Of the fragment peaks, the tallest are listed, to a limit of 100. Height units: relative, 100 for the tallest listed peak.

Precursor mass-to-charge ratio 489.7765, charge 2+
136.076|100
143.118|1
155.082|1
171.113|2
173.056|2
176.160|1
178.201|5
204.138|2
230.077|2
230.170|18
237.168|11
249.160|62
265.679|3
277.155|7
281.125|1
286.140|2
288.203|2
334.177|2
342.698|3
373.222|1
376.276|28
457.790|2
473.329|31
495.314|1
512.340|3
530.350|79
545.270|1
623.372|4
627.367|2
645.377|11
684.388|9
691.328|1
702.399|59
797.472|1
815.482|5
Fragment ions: 136.076: imm. Y, 143.118: internal-LG-CO, 155.082: internal-GP, 171.113: internal-LG, 173.056: internal-GD, 230.077: internal-GDG, 230.170: cleaved tag, 249.160: a2, 277.155: b2, 286.140: internal-LGD, 334.177: b3, 342.698: y5-H2O^2+, 376.276: y1, 473.329: y2, 512.340: y3-H2O, 530.350: y3, 627.367: y4-H2O, 645.377: y4, 684.388: y5-H2O, 702.399: y5, 797.472: y6-H2O, 815.482: y6
ID: YLGDGPK[TMT6plex] (0.99)
Modified residues: a TMT 6/10/11-plex tag on K7 | Precursor error: -0.0 ppm | Bond coverage: 6 of 6 | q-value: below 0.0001 | Protein match: 26S proteasome regulatory subunit 4 (Psmc1, P62192) | Location: 259-265 | Organism: Mus musculus | Stretches of unproven order: none

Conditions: Sample source (organism): Mus musculus. Experimental condition: run type: fraction series; material: liver; genotype: Hlcs floxed; time: 24 h fasted; tmt mix: eGFP-injected control and iCre-injected Hlcs liver knockout; fraction: 22. The proteins were cleaved with trypsin. Note that the data were acquired on Orbitrap Fusion Lumos with HCD fragmentation.